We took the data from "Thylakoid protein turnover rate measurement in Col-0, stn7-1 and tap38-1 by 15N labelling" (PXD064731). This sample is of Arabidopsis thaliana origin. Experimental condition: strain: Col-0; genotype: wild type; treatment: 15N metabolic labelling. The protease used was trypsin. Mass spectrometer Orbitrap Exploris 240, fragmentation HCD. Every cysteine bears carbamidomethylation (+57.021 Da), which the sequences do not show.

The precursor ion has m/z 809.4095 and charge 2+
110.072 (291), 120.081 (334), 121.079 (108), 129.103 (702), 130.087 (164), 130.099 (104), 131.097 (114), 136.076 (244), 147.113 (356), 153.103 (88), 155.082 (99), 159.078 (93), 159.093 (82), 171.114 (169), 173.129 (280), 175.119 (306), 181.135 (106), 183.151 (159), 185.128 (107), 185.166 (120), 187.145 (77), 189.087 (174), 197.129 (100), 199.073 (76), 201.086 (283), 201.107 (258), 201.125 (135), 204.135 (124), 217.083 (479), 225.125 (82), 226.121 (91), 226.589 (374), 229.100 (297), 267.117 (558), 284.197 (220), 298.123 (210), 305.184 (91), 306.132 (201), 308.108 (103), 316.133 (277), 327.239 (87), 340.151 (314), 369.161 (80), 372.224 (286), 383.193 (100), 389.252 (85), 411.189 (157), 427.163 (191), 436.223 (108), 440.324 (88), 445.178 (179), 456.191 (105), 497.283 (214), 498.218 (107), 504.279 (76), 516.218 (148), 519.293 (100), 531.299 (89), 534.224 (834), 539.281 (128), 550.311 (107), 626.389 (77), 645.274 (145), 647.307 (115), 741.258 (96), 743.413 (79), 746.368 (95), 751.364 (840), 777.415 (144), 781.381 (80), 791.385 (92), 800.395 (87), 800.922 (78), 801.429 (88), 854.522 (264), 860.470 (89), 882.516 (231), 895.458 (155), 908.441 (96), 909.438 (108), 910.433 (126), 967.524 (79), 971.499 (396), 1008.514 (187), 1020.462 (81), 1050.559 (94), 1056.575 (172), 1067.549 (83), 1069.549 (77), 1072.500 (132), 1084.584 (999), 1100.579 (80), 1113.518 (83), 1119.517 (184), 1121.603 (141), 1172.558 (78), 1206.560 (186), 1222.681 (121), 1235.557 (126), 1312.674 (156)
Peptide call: KVVIADCGQLPMSEA
Conf.: probable
PTMs: only the fixed ones; Chemical formula: C68H116N18O23S2; Monoisotopic mass: 1616.7902 Da; Precursor mass error: +8.8 ppm; Intensity explained: 19%; Cleavages seen: 6 of 14; Source protein: Photosynthetic NDH subunit of lumenal location 5, chloroplastic (PNSL5, Q9ASS6); Residues: 245-259; Measured neutral mass: 1616.804 Da
Fragment ions:
y2-H2O: 201.086
y3: 306.132
b3: 327.239
b4: 440.324
y5-H2O: 516.218
y5: 534.224
b6: 626.389
y6: 647.307
precursor-H2O(2+): 800.395
b9: 971.499
b10-NH3: 1067.549
b10: 1084.584
b12: 1312.674